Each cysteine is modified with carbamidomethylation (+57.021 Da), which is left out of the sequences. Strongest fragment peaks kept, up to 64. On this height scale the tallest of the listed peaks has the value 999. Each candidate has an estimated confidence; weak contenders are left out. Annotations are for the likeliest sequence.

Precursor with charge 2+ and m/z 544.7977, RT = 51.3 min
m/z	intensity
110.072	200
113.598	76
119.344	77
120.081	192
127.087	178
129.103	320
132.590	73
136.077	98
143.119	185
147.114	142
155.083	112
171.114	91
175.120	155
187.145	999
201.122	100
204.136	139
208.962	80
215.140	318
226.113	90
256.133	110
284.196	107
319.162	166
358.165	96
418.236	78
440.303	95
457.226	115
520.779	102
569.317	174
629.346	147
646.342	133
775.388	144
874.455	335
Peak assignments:
  129.103 y1-H2O
  147.114 y1
  187.145 a2
  204.136 y2
  215.140 b2
  319.162 y3
  358.165 internal VEE
  418.236 y4
  646.342 y6
  775.388 y7
  874.455 y8
Best match: TIVEEVVDGK
P(correct): 99%
PTMs: none; Theoretical neutral mass: 1087.5761 Da; Precursor mass error: +4.4 ppm; Matched intensity: 53%; Backbone bonds with an ion: 7 of 9; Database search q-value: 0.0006; Residues the ladder does not order: T1-I2, E5-V6

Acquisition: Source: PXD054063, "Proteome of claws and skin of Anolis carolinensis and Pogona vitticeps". Species listed for the study: Anolis carolinensis and Pogona vitticeps. Digestion: trypsin. Fragmentation: HCD; instrument: Orbitrap Exploris 480.